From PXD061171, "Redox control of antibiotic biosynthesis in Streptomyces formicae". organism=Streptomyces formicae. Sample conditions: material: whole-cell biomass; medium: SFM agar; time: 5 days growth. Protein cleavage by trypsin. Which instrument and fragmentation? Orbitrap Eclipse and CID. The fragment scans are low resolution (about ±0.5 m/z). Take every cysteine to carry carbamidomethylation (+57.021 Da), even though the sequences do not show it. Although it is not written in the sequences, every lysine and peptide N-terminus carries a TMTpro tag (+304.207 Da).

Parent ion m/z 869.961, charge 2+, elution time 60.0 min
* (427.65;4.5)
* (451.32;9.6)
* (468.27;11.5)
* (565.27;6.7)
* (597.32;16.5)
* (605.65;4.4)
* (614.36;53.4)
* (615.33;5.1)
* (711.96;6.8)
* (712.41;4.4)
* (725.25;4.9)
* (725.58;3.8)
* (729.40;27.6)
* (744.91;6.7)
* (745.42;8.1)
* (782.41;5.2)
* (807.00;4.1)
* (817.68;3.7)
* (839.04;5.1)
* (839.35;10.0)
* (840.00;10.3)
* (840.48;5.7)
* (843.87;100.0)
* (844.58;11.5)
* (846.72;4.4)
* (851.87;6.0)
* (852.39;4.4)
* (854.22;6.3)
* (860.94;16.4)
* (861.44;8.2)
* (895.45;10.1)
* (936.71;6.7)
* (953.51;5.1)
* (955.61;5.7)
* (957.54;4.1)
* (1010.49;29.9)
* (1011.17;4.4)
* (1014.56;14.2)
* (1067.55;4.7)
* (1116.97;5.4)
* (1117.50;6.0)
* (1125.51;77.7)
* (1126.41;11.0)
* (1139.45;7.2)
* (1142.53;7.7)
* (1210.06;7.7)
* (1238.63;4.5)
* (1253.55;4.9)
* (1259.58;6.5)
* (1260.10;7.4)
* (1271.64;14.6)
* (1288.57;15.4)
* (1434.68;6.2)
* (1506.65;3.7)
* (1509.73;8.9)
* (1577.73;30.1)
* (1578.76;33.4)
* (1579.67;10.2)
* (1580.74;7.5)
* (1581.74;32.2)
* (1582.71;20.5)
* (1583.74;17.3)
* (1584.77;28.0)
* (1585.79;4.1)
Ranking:
- YEQGIDDYK (secure)
PTMs: only the fixed ones
Calculated monoisotopic mass: 1737.9071 Da
Explained intensity: 42%
Bond coverage: 8 of 8
Stretches of unproven order: none
Peak labels: 451.32 is y1, 468.27 is b1, 597.32 is b2, 614.36 is y2, 615.33 is y2 13C, 712.41 is y3-NH3, 725.25 is b3, 729.40 is y3, 782.41 is b4, 844.58 is y4, 860.94 is prec-H2O(2+), 895.45 is b5, 957.54 is y5, 1010.49 is b6, 1014.56 is y6, 1125.51 is b7, 1126.41 is b7 13C, 1142.53 is y7, 1253.55 is y8-H2O, 1271.64 is y8, 1288.57 is b8